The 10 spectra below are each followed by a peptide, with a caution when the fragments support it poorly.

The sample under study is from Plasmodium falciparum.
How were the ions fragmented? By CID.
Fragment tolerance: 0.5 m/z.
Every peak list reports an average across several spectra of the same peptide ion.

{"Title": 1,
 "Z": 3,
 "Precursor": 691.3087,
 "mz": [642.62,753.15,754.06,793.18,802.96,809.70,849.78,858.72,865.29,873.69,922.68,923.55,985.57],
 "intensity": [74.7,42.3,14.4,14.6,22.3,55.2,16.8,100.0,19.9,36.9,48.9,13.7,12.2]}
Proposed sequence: NNQIDNMDKESNS[Phospho]NLKK [30%]; or NNQIDNMDKES[Phospho]NSNLKK [30%]; or anything else [40%]
Interpreted peaks, taking the likeliest candidate:
642.62,b16^3
753.15,y13-98^2
809.70,y14-98^2
858.72,y14^2
873.69,y15-98^2
922.68,y15^2

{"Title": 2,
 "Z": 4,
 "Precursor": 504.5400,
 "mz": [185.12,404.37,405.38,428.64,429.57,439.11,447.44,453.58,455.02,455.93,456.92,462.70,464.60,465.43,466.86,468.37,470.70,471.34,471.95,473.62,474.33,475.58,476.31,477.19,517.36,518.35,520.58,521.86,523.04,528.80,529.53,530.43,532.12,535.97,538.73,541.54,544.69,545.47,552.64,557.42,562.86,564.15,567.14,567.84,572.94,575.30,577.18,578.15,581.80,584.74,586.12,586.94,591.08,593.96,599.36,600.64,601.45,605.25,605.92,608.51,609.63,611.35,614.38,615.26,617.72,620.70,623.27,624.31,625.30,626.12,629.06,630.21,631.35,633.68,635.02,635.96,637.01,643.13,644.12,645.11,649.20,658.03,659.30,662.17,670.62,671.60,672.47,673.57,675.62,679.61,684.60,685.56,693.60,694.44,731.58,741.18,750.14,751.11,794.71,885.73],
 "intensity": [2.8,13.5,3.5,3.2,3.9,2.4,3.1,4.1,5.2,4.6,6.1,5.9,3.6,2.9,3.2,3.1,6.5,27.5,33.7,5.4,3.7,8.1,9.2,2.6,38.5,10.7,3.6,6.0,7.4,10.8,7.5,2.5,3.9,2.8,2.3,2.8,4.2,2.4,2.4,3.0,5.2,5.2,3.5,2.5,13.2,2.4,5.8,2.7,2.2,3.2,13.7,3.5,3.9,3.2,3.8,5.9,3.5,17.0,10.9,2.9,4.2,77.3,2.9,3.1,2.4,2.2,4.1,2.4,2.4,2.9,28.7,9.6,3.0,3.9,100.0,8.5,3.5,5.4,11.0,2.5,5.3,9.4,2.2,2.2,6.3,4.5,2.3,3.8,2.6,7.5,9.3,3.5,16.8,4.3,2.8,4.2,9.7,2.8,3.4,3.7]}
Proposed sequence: LADKIEKEDKNTILSAVK [99%]
Backbone bonds with an ion: 8 of 17
Interpreted peaks:
185.12,b2
404.37,y4
405.38,y4+i
517.36,y5
518.35,y5+i
572.94,y15^3
586.12,b10^2
611.35,y16^3
635.02,y17^3
684.60,b12-18^2
693.60,b12^2
731.58,y7
750.14,b13^2

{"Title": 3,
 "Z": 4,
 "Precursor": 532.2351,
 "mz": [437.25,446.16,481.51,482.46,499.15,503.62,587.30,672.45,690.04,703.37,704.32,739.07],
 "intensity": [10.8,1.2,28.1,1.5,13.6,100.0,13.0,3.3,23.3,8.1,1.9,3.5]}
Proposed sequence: GREEDDNKYSS[Phospho]DSFIKR [25%]; or GREEDDNKYS[Phospho]SDSFIKR [25%]; or GREEDDNKYSSDS[Phospho]FIKR [25%]; or GREEDDNKY[Phospho]SSDSFIKR [10%]
Interpreted peaks, taking the likeliest candidate:
481.51,y12-98^3
587.30,b5
672.45,b11-18^2
690.04,b12-98^2
739.07,b12^2

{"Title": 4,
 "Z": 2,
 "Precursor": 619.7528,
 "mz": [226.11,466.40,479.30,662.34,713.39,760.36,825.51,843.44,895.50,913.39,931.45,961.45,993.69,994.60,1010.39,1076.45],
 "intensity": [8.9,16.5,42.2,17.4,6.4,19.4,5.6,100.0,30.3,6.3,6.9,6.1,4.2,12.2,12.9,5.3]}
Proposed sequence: NNS[Phospho]INHSMNK [90%]
Backbone bonds with an ion: 3 of 9
Interpreted peaks:
479.30,y4
662.34,b6-98
713.39,y6-17
760.36,b6
825.51,y7-18
843.44,y7
961.45,b8-17
994.60,b9-98
1010.39,y8

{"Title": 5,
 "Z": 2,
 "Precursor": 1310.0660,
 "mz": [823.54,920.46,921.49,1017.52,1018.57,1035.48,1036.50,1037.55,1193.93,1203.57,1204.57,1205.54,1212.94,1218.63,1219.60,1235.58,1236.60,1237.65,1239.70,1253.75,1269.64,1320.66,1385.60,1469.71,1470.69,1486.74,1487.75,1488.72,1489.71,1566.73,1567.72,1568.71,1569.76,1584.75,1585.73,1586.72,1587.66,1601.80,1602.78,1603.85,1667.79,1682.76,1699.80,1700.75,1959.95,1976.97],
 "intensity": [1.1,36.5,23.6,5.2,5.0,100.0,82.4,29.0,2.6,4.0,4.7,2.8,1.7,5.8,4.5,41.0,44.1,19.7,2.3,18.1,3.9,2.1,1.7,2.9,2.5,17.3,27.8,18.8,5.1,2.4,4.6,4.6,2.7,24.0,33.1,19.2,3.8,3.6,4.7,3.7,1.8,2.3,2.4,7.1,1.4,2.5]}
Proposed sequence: YQDRLEDDPAT[Phospho]PNAYEDITNAK [85%]; or anything else [15%]
Backbone bonds with an ion: 5 of 21
Interpreted peaks:
920.46,b7
921.49,b7+i
1017.52,b8-18
1035.48,b8
1036.50,b8+i
1203.57,b10
1218.63,y11-17
1219.60,y11-17+i
1235.58,y11
1469.71,y13-18
1486.74,y14-98
1487.75,y13
1488.72,y13+i
1566.73,y14-18
1568.71,b14-98
1569.76,b14-98+i
1584.75,y14
1601.80,y15-98
1682.76,y15-17
1699.80,y15

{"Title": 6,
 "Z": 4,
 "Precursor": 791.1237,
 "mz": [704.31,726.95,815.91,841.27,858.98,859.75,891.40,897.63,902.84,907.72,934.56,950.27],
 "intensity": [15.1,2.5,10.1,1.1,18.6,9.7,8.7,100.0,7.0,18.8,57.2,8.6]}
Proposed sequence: DT[Phospho]QQFINGHDKNIYLLSSHDNALFYK [25%]; or DTQQFINGHDKNIY[Phospho]LLSSHDNALFYK [10%]; or DTQQFINGHDKNIYLLSS[Phospho]HDNALFYK [10%]; or DTQQFINGHDKNIYLLS[Phospho]SHDNALFYK [10%]; or anything else [45%]
Interpreted peaks, taking the likeliest candidate:
704.31,y12^2
726.95,y18^3
934.56,b15^2

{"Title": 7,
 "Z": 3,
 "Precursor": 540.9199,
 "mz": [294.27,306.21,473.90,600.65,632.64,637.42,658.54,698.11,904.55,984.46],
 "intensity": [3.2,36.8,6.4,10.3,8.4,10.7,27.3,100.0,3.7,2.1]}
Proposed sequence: KIS[Phospho]IDNSYKGEMR [65%]; or KISIDNS[Phospho]YKGEMR [20%]; or anything else [15%]
Interpreted peaks, taking the likeliest candidate:
306.21,y2
637.42,b5
658.54,b11^2
698.11,y12-98^2
984.46,y8

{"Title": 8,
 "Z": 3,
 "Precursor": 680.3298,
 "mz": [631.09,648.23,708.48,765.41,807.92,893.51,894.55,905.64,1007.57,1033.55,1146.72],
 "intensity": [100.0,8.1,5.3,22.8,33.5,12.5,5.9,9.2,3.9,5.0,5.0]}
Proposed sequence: VNDKNVSEFLKDENMEK [60%]; or anything else [40%]
Interpreted peaks:
765.41,y6
807.92,b14-18^2
893.51,y7
894.55,y7+i
1033.55,b9
1146.72,b10

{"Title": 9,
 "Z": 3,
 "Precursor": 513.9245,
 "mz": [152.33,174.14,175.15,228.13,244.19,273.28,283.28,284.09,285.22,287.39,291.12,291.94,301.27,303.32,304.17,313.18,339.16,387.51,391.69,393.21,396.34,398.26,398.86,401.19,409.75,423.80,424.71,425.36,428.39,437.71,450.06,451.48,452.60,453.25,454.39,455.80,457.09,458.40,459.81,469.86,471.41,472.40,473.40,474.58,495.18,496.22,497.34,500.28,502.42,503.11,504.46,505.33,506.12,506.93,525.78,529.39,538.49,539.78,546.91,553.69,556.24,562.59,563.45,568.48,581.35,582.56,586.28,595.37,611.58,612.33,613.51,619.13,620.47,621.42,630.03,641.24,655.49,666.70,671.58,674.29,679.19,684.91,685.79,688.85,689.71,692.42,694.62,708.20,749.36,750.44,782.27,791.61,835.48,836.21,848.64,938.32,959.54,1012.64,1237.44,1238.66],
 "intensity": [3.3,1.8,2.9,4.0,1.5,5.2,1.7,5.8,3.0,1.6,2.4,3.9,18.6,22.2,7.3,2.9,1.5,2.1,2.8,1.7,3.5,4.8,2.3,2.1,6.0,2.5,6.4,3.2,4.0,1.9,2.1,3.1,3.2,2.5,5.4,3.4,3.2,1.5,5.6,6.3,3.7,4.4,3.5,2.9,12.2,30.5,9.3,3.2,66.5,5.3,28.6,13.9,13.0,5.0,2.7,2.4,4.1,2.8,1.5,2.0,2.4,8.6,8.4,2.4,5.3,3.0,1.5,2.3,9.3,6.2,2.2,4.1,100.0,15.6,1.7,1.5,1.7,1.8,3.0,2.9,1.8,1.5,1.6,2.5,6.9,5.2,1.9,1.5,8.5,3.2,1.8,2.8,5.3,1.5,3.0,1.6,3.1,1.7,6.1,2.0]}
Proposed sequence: YHDLYGPIYDKR [99%]
Backbone bonds with an ion: 8 of 11
Interpreted peaks:
175.15,y1
273.28,a2
301.27,b2
303.32,y2
396.34,y6^2
398.26,b3-18
423.80,b7^2
529.39,b4
581.35,y4
611.58,y10-18^2
620.47,y10^2
692.42,b5
749.36,b6
750.44,b6+i
791.61,y6
848.64,y7
959.54,b8

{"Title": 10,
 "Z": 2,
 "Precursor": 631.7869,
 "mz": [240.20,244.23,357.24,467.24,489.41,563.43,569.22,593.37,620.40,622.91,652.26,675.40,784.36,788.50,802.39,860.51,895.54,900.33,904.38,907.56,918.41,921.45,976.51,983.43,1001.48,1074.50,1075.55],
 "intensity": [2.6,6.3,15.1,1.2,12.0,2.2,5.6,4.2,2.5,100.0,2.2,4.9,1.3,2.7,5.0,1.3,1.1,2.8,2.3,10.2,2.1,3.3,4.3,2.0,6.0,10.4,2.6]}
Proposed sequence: STS[Phospho]VNTTFTPK [85%]; or S[Phospho]TSVNTTFTPK [5%]
Backbone bonds with an ion: 6 of 10
Interpreted peaks, taking the likeliest candidate:
244.23,y2
357.24,b4-98
569.22,b5
593.37,y5
622.91,prec-18^2
652.26,b6-18
900.33,b8-18
907.56,y8
918.41,b8
921.45,b9-98
976.51,y9-98
1001.48,b9-18
1074.50,y9
1075.55,y9+i